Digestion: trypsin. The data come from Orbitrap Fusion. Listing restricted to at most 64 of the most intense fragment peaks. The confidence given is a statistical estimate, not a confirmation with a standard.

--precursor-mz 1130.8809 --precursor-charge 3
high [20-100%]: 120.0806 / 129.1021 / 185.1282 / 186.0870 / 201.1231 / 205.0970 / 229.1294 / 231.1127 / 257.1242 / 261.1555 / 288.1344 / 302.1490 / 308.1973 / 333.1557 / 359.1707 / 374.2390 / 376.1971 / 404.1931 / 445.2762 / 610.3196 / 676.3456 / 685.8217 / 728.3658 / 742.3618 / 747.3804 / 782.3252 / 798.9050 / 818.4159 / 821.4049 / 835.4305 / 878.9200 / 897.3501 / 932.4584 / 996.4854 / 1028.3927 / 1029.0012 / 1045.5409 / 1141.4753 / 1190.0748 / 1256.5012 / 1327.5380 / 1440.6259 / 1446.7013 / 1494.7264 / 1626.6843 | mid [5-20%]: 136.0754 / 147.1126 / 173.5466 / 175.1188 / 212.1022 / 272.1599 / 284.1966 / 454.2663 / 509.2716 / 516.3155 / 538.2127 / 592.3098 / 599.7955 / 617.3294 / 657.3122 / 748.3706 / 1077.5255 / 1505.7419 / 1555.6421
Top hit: FGAGAPPLSNTPGAPHEDGLLC(+57.02)WINAAC(+57.02)AALNK (90%)
Modifications: carbamidomethylation on C22 and carbamidomethylation on C28; Mass error: -2.3 ppm; Share of listed intensity explained: 33%; Residues the ladder does not order: F1-G2, A3-G4, P6-W23
Peak identities: [(147.1126, "y1 +K"), (261.1555, "y2 +N"), (374.2390, "y3 +L"), (445.2762, "y4 +A"), (516.3155, "y5 +A"), (676.3456, "y6 +C(+57.02)"), (747.3804, "y7 +A"), (818.4159, "y8 +A"), (932.4584, "y9 +N"), (1045.5409, "y10 +I"), (205.0970, "b2 +FG"), (333.1557, "b4 +AG"), (404.1931, "b5 +A"), (129.1021, "y1-H2O"), (996.4854, "b11-NH3"), (376.1971, "a5"), (186.0870, "internal GAG"), (257.1242, "internal NAA"), (284.1966, "internal GLL"), (308.1973, "internal PPL"), (509.2716, "internal PPLSN"), (610.3196, "internal PPLSNT"), (120.0806, "F immonium")]